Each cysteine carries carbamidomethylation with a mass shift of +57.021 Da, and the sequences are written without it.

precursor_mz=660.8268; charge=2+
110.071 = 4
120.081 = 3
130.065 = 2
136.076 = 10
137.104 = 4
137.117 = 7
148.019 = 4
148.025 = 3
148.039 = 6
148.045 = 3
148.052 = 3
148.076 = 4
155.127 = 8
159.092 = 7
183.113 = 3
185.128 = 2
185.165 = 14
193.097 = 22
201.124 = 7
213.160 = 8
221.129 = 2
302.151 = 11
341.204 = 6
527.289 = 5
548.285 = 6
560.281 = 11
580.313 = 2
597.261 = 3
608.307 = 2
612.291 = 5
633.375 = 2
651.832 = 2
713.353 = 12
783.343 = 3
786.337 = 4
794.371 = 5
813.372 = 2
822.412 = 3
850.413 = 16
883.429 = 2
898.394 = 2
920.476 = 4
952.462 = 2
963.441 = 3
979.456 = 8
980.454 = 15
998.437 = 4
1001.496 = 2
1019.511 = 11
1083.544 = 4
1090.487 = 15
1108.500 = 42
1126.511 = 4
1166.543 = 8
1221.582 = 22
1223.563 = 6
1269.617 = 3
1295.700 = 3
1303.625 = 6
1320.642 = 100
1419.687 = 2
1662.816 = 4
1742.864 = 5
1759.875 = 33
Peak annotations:
- y8+, 1108.50
- y9+, 1221.58
- y6+, 850.41
- y8-H2O+, 1090.49
- b8+, 980.45
- a2+, 185.17
- y5+, 713.35
- b9+, 1166.54
- b2+, 213.16
- y7+, 979.46
- y1+, 155.13
- y1-H2O+, 137.12
- W immonium, 159.09
- y2+, 341.20
- y3+, 527.29
- b7+, 794.37
- H immonium, 110.07
- a5+, 580.31
- a8+, 952.46
- b5+, 608.31
Likeliest peptide: VLEEHGEWWK[Label:13C(6)15N(2)] - very high
Modifications: a heavy SILAC label on K10
Formula: C56[13C]6H85N13[15N]2O17
Precursor error: +0.0 ppm
Matched intensity: 39%
Cleavages seen: 8 of 9
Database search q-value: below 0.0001
Taxon: Homo sapiens
Measured neutral mass: 1319.639 Da
Order taken from the database: G6-E7

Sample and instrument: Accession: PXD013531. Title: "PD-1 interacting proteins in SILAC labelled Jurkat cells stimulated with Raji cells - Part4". Origin (species): Homo sapiens. The digesting enzyme was trypsin. These spectra were measured on Orbitrap Fusion Lumos. The software merged each recognised isotope cluster into one peak at charge 1.